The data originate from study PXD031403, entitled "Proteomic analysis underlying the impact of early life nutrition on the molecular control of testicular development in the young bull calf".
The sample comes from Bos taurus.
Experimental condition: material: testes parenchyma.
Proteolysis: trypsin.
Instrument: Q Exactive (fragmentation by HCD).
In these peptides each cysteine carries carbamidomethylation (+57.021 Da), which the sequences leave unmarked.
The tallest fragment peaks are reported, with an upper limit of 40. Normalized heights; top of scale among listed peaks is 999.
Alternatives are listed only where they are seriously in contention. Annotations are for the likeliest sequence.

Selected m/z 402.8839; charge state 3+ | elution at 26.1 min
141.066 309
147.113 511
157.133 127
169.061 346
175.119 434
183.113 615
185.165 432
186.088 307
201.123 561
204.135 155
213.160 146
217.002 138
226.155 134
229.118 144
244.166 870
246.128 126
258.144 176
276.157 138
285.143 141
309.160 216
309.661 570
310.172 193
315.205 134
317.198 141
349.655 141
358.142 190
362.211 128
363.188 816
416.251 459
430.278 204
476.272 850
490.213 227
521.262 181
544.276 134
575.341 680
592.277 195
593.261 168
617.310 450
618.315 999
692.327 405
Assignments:
y1 +K 147.113
y2 +P 244.166
y3 +A 315.205
y4 +T 416.251
b6 692.327
y2-H2O 226.155
Shortlist:
  VKGEYDVTAPK, probability 0.99
Modifications: none
Calculated mass: 1205.6292 Da
Precursor mass error: +0.6 ppm
Bond coverage: 5 of 10
Protein: AHNAK nucleoprotein (AHNAK, A0A3Q1NE82)
Position in protein: 713-723
Protein's organism: Bos taurus